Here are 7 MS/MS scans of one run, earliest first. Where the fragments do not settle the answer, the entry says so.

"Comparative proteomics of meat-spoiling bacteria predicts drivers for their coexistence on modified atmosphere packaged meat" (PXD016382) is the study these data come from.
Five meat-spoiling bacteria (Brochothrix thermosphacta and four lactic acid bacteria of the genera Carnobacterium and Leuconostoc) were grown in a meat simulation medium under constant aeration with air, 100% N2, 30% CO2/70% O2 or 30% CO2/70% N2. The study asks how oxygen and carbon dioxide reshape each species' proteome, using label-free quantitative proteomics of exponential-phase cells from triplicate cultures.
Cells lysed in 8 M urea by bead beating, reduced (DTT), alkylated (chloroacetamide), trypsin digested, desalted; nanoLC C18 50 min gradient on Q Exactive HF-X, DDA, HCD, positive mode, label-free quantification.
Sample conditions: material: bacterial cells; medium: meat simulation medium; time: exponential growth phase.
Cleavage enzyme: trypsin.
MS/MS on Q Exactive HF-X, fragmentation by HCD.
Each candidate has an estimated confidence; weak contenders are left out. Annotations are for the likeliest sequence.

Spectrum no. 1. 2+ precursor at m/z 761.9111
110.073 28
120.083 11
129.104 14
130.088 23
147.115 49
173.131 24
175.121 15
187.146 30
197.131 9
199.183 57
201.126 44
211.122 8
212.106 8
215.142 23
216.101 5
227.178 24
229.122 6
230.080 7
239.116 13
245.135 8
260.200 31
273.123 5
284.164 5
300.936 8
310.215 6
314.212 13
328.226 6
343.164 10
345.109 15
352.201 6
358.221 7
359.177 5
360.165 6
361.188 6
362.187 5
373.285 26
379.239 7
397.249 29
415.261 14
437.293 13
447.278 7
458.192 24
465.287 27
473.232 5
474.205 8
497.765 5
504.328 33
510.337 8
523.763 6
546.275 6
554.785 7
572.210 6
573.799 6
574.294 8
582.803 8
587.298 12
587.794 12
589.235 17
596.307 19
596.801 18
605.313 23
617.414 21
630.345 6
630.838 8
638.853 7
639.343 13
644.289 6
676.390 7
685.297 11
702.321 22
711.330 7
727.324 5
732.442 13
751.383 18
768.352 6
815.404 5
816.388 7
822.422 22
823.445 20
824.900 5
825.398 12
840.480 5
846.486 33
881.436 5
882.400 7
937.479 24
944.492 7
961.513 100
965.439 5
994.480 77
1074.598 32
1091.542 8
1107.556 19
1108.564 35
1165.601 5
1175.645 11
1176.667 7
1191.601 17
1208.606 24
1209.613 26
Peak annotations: 175.121 [y1] | 361.188 [y3] | 751.383 [y7] | 822.422 [y8] | 994.480 [y10] | 1107.556 [y11] | 1208.606 [y12] | 201.126 [b2] | 314.212 [b3] | 415.261 [b4] | 273.123 [y2-NH3] | 397.249 [b4-H2O] | 510.337 [b5-H2O] | 173.131 [a2] | 120.083 [imm(F)] | 1108.564 [y11 isotope] | 1209.613 [y12 isotope]
Candidate sequences:
- SIITLGDAGSFVADR via the M+1 peak (99%)
Theoretical neutral mass: 1520.7835 Da; Share of listed intensity explained: 25%; Cleavages seen: 8 of 14; Observed mass: 1521.808 Da (M+1 peak)

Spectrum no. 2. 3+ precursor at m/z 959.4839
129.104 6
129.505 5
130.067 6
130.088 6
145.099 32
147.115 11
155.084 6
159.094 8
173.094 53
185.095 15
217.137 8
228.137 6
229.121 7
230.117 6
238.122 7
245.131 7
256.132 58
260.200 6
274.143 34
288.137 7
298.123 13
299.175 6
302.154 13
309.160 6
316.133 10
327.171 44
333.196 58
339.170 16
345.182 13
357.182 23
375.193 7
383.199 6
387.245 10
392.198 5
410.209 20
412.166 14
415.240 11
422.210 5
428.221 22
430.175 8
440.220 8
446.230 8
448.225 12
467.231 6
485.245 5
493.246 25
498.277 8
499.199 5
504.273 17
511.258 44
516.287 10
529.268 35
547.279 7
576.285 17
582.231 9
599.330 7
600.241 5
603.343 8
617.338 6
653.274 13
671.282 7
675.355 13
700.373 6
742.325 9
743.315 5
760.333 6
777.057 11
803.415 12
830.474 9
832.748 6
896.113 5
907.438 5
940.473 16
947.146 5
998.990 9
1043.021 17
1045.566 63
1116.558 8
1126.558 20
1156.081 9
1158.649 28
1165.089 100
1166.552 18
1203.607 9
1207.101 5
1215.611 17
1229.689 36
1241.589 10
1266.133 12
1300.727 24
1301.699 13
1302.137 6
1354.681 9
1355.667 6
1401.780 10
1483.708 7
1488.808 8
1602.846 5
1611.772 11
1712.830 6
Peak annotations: 147.115 [y1] | 333.196 [y2] | 448.225 [y3] | 576.285 [y4] | 675.355 [y5] | 803.415 [y6] | 940.473 [y7] | 1126.558 [y8] | 1241.589 [y9] | 1354.681 [y10] | 1483.708 [y11] | 1611.772 [y13] | 1712.830 [y14] | 907.438 [y15++] | 1043.021 [y18++] | 1116.558 [y19++] | 1165.089 [y20++] | 1215.611 [y21++] | 1266.133 [y22++] | 173.094 [b2] | 274.143 [b3] | 345.182 [b4] | 446.230 [b5] | 547.279 [b6] | 129.104 [y1-H2O] | 130.088 [y1-NH3] | 1156.081 [y20-H2O++] | 1207.101 [y21-NH3++] | 155.084 [b2-H2O] | 256.132 [b3-H2O] | 327.171 [b4-H2O] | 428.221 [b5-H2O] | 529.268 [b6-H2O] | 145.099 [a2] | 217.137 [int(PF-CO)] | 228.137 [int(QV)] | 229.121 [int(LD)] | 230.117 [int(TGA)] | 245.131 [int(PF)] | 302.154 [int(PFG)] | 375.193 [int(TATT)] | 415.240 [int(PFGL)] | 430.175 [int(QDW)] | 516.287 [int(PFGLT)] | 617.338 [int(PFGLTT)] | 159.094 [imm(W)]
Candidate sequences:
- TATATTPFGLTTTGAELDWHQVQDWK via the M+1 peak (99%)
Theoretical neutral mass: 2874.3824 Da; Share of listed intensity explained: 55%; Cleavages seen: 21 of 25; Observed mass: 2875.430 Da (M+1 peak)

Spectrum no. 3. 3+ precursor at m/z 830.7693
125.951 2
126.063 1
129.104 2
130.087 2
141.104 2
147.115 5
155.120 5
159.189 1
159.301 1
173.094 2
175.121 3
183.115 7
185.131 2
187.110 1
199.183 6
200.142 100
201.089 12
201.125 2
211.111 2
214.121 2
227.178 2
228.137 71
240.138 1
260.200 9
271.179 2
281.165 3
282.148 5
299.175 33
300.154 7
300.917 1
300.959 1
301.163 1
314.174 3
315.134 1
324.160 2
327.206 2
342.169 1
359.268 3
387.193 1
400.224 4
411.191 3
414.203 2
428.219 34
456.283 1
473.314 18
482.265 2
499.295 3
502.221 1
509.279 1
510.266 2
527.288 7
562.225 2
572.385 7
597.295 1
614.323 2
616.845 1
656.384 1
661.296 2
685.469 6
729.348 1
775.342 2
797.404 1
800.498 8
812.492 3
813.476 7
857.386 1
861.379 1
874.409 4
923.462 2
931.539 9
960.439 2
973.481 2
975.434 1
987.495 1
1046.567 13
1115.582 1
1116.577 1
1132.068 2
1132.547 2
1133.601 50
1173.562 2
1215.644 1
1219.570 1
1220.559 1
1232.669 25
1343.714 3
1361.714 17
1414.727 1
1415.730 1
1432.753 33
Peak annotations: 175.121 [y1] | 797.404 [y7] | 1219.570 [y10] | 923.462 [y16++] | 227.178 [b2] | 199.183 [a2]
Candidate sequences:
- LITDTVGQLSQIYQMGEGLEHR via the M+2 peak (40%)
Observed mass: 2489.286 Da (M+2 peak)

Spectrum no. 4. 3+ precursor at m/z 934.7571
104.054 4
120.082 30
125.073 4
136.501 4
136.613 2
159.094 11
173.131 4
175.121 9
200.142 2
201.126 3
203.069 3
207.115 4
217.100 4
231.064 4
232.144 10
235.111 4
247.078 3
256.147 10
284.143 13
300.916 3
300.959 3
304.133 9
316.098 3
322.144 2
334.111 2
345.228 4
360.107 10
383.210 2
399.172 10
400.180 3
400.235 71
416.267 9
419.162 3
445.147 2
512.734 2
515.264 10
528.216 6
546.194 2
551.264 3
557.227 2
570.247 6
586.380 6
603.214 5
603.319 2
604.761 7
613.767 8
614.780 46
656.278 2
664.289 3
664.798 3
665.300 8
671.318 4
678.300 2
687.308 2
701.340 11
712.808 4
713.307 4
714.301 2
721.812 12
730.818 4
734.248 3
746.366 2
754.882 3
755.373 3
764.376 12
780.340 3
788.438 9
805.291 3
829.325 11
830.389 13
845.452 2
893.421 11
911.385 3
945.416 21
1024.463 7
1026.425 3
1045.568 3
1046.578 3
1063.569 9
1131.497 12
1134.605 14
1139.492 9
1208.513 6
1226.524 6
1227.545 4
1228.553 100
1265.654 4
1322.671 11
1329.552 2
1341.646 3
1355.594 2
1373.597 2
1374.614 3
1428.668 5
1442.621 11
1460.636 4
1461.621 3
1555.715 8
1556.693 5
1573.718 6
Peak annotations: 175.121 [y1] | 400.235 [y3] | 515.264 [y4] | 701.340 [y5] | 830.389 [y6] | 945.416 [y7] | 1131.497 [y8] | 1228.553 [y9] | 614.780 [y9++] | 1341.646 [y10] | 671.318 [y10++] | 1428.668 [y11] | 551.264 [b5] | 764.376 [b7] | 893.421 [b8] | 1024.463 [b9] | 512.734 [b9++] | 1139.492 [b10] | 570.247 [b10++] | 1226.524 [b11] | 613.767 [b11++] | 1373.597 [b12] | 1460.636 [b13] | 730.818 [b13++] | 1573.718 [b14] | 383.210 [y3-NH3] | 746.366 [b7-H2O] | 1208.513 [b11-H2O] | 604.761 [b11-H2O++] | 1355.594 [b12-H2O] | 678.300 [b12-H2O++] | 1442.621 [b13-H2O] | 721.812 [b13-H2O++] | 1555.715 [b14-H2O] | 1556.693 [b14-NH3] | 201.126 [a2] | 203.069 [int(DS)] | 207.115 [int(SF-CO)] | 217.100 [int(SF-H2O)] | 235.111 [int(SF)] | 247.078 [int(MD)] | 256.147 [int(PW-CO)] | 284.143 [int(PW)] | 304.133 [int(SFS-H2O)] | 316.098 [int(MDS-H2O)] | 322.144 [int(SFS)] | 334.111 [int(MDS)] | 399.172 [int(PWD)] | 528.216 [int(PWDE)] | 546.194 [int(DEWD)] | 714.301 [int(PWDEW)] | 829.325 [int(PWDEWD)] | 104.054 [imm(M)] | 120.082 [imm(F)] | 159.094 [imm(W)]
Candidate sequences:
- IDGQHNVEMDSFSLPWDEWDPQR via the M+1 peak (99%)
Theoretical neutral mass: 2800.2187 Da; Share of listed intensity explained: 75%; Cleavages seen: 16 of 22; Observed mass: 2801.249 Da (M+1 peak)

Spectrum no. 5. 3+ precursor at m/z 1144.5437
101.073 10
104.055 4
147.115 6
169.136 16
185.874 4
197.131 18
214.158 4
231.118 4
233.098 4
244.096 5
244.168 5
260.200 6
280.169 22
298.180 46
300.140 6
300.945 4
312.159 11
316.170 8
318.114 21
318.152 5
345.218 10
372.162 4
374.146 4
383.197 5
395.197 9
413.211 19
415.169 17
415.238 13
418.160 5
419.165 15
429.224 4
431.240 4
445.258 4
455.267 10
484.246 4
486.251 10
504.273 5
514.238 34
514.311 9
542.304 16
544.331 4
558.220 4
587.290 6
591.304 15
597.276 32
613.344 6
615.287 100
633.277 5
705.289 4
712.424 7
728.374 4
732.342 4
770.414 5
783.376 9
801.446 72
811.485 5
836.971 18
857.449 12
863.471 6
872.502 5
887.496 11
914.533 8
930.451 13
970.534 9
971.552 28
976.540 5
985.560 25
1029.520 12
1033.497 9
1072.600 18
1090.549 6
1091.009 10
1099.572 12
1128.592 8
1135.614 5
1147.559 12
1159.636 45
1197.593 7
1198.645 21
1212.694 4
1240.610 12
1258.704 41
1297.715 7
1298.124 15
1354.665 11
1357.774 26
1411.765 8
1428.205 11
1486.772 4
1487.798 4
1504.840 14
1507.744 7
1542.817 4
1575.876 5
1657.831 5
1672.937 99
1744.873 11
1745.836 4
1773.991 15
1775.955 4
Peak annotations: 147.115 [y1] | 345.218 [y3] | 863.471 [y8] | 1033.497 [y18++] | 1091.009 [y19++] | 1147.559 [y20++] | 1240.610 [y22++] | 1298.124 [y23++] | 1354.665 [y24++] | 1428.205 [y25++] | 418.160 [b4] | 542.304 [y5-H2O] | 558.220 [b6-H2O] | 705.289 [b7-H2O] | 101.073 [imm(Q)]
Candidate sequences:
- SSQDGTFLDSVIDNGYAFTDRYDVGFNTPTK via the M+1 peak (90%)
Theoretical neutral mass: 3429.5637 Da; Share of listed intensity explained: 11%; Cleavages seen: 11 of 30; Observed mass: 3430.609 Da (M+1 peak)

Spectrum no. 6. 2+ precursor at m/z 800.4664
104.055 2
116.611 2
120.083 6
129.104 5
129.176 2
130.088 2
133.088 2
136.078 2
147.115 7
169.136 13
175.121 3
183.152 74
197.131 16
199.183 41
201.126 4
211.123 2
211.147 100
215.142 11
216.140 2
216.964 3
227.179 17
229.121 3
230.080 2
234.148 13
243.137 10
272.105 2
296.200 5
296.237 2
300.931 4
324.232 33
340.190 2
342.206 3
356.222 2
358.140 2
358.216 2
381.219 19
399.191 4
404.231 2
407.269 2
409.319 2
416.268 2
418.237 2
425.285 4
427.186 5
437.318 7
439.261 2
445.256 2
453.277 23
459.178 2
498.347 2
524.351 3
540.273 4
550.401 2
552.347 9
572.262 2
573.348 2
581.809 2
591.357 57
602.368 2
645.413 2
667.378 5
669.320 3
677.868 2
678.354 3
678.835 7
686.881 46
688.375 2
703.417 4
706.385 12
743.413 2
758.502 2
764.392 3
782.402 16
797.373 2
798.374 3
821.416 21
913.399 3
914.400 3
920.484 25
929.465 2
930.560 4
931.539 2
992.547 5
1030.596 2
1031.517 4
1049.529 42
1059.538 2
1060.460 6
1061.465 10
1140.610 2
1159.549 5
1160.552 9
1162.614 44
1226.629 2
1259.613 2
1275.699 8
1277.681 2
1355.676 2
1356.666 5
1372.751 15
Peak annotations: 147.115 [y1] | 234.148 [y2] | 381.219 [y3] | 591.357 [y5] | 706.385 [y6] | 821.416 [y7] | 920.484 [y8] | 1049.529 [y9] | 1162.614 [y10] | 581.809 [y10++] | 1275.699 [y11] | 1372.751 [y12] | 686.881 [y12++] | 227.179 [b2] | 324.232 [b3] | 437.318 [b4] | 550.401 [b5] | 129.104 [y1-H2O] | 130.088 [y1-NH3] | 573.348 [y5-H2O] | 688.375 [y6-H2O] | 1031.517 [y9-H2O] | 199.183 [a2] | 296.237 [a3] | 409.319 [a4] | 183.152 [int(IP-CO)] | 201.126 [int(EV-CO)] | 211.147 [int(IP)] | 215.142 [int(IE-CO)] | 229.121 [int(EV)] | 243.137 [int(IE)] | 342.206 [int(IEV)] | 356.222 [int(LIE)] | 358.216 [int(PIF)] | 427.186 [int(VDDP)] | 453.277 [int(PLIE)] | 459.178 [int(EVDD)] | 552.347 [int(PLIEV)] | 667.378 [int(PLIEVD)] | 120.083 [imm(F)]
Candidate sequences:
- LIPLIEVDDPIFSK via the M+1 peak (99%)
Theoretical neutral mass: 1597.8967 Da; Share of listed intensity explained: 76%; Cleavages seen: 11 of 13; Observed mass: 1598.918 Da (M+1 peak)

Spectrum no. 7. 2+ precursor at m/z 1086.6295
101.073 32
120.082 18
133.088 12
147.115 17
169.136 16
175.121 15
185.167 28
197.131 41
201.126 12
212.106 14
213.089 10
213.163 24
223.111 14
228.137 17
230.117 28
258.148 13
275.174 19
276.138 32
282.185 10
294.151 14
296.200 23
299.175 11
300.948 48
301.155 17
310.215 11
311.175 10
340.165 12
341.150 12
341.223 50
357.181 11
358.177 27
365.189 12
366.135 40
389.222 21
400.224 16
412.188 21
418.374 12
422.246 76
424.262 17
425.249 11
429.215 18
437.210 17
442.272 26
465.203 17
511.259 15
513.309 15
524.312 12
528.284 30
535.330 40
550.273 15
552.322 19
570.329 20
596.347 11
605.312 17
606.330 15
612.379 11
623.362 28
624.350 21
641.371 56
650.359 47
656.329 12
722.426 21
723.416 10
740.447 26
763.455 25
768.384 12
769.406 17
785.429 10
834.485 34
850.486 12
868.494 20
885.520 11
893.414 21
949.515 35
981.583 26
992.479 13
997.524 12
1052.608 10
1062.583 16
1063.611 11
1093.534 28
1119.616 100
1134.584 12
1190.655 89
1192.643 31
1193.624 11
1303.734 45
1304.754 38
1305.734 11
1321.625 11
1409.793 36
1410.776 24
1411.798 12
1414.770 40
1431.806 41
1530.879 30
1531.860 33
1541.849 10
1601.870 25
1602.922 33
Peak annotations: 147.115 [y1] | 275.174 [y2] | 422.246 [y3] | 535.330 [y4] | 650.359 [y5] | 763.455 [y6] | 834.485 [y7] | 949.515 [y8] | 1062.583 [y9] | 1119.616 [y10] | 1190.655 [y11] | 1303.734 [y12] | 1431.806 [y13] | 1530.879 [y14] | 213.163 [b2] | 341.223 [b3] | 442.272 [b4] | 570.329 [b5] | 641.371 [b6] | 740.447 [b7] | 868.494 [b8] | 981.583 [b9] | 1052.608 [b10] | 258.148 [y2-NH3] | 1414.770 [y13-NH3] | 424.262 [b4-H2O] | 425.249 [b4-NH3] | 552.322 [b5-H2O] | 623.362 [b6-H2O] | 624.350 [b6-NH3] | 722.426 [b7-H2O] | 723.416 [b7-NH3] | 850.486 [b8-H2O] | 185.167 [a2] | 212.106 [int(QT-H2O)] | 228.137 [int(VQ)] | 230.117 [int(QT)] | 276.138 [int(FQ)] | 299.175 [int(QAV)] | 301.155 [int(TQA)] | 340.165 [int(QTQ-H2O)] | 357.181 [int(AGLD)] | 358.177 [int(QTQ)] | 389.222 [int(IFQ)] | 400.224 [int(TQAV)] | 429.215 [int(QTQA)] | 101.073 [imm(Q)] | 120.082 [imm(F)]
Candidate sequences:
- LVQTQAVQLAGLDALDIFQK via the M+1 peak (99%)
Theoretical neutral mass: 2170.1998 Da; Share of listed intensity explained: 59%; Cleavages seen: 18 of 19; Observed mass: 2171.244 Da (M+1 peak)